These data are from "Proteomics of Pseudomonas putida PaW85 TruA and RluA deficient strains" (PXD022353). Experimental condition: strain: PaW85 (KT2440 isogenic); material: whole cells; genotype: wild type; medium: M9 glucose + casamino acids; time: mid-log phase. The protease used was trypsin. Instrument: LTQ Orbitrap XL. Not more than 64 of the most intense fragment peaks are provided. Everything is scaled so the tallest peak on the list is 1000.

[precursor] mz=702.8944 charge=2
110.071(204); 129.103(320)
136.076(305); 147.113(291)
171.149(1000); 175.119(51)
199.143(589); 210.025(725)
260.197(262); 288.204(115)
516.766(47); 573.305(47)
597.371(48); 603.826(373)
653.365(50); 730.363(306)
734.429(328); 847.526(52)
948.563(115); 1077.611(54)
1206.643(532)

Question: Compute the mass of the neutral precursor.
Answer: The expression (m/z − 1.00728) × 2 evaluates to 1403.774 Da.

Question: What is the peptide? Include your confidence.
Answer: VVEETLHSHLLK
Confidence in the match: 99%

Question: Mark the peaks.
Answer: 171.149 -> a2, 199.143 -> b2, 1206.643 -> y10, 603.826 -> y10²⁺, 734.429 -> y6, 129.103 -> y1-H2O, 147.113 -> y1, 260.197 -> y2, 110.071 -> Imm-H, 948.563 -> y8, 1077.611 -> y9, 847.526 -> y7, 653.365 -> y11²⁺, 597.371 -> y5, 516.766 -> b9²⁺, 573.305 -> b10²⁺

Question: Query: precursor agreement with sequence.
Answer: Error in ppm: -2.1 (calculated m/z 702.8959).

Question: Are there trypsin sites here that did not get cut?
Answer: None.